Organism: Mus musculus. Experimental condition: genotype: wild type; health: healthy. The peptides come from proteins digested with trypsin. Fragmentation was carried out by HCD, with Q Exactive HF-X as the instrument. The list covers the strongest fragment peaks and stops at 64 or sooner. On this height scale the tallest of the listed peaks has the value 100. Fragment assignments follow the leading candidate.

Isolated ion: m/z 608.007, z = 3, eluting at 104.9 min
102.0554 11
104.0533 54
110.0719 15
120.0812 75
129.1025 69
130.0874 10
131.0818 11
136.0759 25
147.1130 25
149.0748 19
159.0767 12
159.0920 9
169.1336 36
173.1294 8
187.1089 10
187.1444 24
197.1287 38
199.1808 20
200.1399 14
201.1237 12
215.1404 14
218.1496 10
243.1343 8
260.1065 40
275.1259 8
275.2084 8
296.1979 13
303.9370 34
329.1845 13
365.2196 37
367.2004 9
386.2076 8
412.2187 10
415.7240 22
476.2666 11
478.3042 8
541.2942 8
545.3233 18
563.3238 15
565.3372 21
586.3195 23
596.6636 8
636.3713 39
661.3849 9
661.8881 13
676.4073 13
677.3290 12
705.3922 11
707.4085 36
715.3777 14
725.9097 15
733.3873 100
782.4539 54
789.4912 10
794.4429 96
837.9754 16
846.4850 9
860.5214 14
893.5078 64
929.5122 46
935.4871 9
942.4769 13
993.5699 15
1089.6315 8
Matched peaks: 147.1130: y1 | 218.1496: y2 | 365.2196: y3 | 478.3042: y4 | 565.3372: y5 | 636.3713: y6 | 707.4085: y7 | 794.4429: y8 | 893.5078: y9 | 1089.6315: y11 | 545.3233: y11^2 | 200.1399: b2 | 386.2076: b4 | 586.3195: b6 | 733.3873: b7 | 367.2004: b7^2 | 415.7240: b8^2 | 929.5122: b9 | 129.1025: y1-H2O | 130.0874: y1-NH3 | 201.1237: y2-NH3 | 715.3777: b7-H2O | 705.3922: a7 | 131.0818: internal SA-CO | 159.0767: internal SA | 169.1336: internal PV-CO | 187.1089: internal VS | 197.1287: internal PV | 296.1979: internal PVV | 329.1845: internal VSAA | 120.0812: immonium F
Proposed peptide: AKADSLFPVVSAASIFAK
Conf.: very high
Modified residues: none | Elemental formula: C85H136N20O24 | Matched intensity: 62% | Bonds covered: 14 of 17 | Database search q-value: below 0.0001 | Neutral mass: 1820.999 Da